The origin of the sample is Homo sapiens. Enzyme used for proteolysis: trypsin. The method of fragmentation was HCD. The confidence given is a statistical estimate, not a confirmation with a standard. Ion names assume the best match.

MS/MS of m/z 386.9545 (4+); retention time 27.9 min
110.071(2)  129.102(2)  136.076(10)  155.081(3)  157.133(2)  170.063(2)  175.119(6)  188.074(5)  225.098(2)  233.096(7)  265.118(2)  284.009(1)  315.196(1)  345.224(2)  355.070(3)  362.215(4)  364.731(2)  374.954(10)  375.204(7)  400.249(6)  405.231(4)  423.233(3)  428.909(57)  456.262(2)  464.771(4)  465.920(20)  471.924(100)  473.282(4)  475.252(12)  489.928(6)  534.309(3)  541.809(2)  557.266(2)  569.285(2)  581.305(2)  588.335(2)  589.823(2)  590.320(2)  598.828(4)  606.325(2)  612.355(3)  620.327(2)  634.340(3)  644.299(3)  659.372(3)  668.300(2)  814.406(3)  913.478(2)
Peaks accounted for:
ion	m/z
y1+	175.119
a2+	233.096
y5++	315.196
y3+	345.224
y9+++	362.215
y6++	364.731
y7++	400.249
y10+++	405.231
y11+++	428.909
y4-NH3+	456.262
y8++	464.771
y12+++	471.924
y4+	473.282
y9-NH3++	534.309
y10-NH3++	598.828
y5-NH3+	612.355
Best hit: MEAEREAVRQGIR
Match confidence: 99%
Modified residues: none | Chemical formula: C62H109N23O21S | Error: -0.0 ppm | Backbone bonds with an ion: 11 of 12 | Species: Homo sapiens | Residues whose order the peaks leave open: G11-I12